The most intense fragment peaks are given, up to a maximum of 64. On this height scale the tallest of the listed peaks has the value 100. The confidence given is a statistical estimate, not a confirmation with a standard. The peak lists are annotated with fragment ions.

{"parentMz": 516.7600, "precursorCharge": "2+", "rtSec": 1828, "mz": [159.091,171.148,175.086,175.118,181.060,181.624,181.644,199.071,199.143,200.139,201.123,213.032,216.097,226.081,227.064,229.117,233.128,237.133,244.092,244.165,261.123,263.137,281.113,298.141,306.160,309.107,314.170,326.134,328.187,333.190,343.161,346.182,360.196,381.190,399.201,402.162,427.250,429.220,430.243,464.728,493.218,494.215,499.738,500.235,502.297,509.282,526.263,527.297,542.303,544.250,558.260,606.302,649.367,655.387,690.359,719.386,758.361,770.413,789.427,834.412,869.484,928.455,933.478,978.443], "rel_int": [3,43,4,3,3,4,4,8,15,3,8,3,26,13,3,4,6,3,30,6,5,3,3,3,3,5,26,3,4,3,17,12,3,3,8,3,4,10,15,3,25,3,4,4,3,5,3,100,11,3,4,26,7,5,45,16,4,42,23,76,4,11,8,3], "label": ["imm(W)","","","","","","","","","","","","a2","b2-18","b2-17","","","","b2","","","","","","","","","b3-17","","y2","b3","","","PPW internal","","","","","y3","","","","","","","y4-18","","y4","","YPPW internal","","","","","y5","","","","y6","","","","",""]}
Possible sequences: {"NEVYPPWK": "very high, 99%"}
Matched intensity: 38% | Observed mass: 1031.505 Da | Peptide ends: one end was not made by the enzyme | Residues whose order the peaks leave open: N1-E2, W7-K8

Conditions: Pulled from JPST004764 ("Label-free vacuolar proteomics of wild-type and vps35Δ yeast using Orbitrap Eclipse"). Material from Saccharomyces cerevisiae was analysed. Sample details: strain: BY4741; material: isolated vacuoles; genotype: vps35 deletion; time: stationary phase. Digestion was done with trypsin. Instrument = Orbitrap Eclipse; fragmentation = HCD.